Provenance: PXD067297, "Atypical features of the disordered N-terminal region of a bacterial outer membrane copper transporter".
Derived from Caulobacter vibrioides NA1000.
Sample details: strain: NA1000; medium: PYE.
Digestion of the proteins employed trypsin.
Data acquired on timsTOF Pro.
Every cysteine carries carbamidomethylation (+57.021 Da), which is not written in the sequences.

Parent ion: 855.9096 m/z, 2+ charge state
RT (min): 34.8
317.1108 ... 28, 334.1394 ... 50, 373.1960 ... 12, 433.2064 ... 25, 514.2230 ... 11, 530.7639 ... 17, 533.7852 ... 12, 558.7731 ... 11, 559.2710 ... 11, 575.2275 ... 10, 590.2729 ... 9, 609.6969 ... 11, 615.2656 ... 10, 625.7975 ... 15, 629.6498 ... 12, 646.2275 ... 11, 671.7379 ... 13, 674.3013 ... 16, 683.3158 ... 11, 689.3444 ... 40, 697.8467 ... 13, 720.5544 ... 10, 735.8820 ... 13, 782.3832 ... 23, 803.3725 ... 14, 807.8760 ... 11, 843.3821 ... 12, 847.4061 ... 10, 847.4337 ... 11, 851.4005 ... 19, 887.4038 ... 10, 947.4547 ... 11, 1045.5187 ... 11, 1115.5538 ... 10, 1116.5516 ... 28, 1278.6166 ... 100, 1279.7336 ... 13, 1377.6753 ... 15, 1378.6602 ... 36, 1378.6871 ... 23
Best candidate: VVAHAGEEGPPAYVWE [80%]; or anything else [20%]
Ion assignments:
1278.6166  b13
334.1394  y2
689.3444  b14²⁺
433.2064  y3
782.3832  b15²⁺
1378.6871  b14 M+1
1377.6753  b14
947.4547  b10
847.4061  precursor-NH3²⁺
1115.5538  b12